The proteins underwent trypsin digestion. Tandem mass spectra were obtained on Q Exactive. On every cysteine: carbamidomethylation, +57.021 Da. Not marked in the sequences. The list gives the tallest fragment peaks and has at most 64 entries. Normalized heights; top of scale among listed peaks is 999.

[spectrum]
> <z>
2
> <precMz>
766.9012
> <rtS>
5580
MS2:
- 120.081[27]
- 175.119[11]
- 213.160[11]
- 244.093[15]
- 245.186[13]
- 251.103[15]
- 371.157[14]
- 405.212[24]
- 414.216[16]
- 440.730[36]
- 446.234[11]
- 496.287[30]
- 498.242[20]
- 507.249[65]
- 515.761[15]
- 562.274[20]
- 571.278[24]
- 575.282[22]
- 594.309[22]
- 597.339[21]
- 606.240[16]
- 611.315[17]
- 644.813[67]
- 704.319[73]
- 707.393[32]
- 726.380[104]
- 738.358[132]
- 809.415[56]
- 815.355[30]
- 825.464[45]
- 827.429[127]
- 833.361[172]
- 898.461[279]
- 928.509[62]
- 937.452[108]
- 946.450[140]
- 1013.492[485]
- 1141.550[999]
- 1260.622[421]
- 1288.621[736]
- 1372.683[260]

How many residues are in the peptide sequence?
The peptide has 13 residues.

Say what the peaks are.
245.186 [y2 +IL], 496.287 [b4], 597.339 [b5 +T], 726.380 [b6 +E], 827.429 [b7 +T], 414.216 [b7++], 898.461 [b8 +A], 1013.492 [b9 +D], 507.249 [b9++], 1141.550 [b10 +Q], 571.278 [b10++], 1288.621 [b11 +F], 644.813 [b11++], 809.415 [b7-H2O], 405.212 [b7-H2O++], 440.730 [b8-H2O++], 498.242 [b9-H2O++], 562.274 [b10-H2O++], 1260.622 [a11], 244.093 [internal DQ], 120.081 [imm F]

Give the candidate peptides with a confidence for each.
RPELTETADQFIL
How sure: 0.99

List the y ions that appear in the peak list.
y2.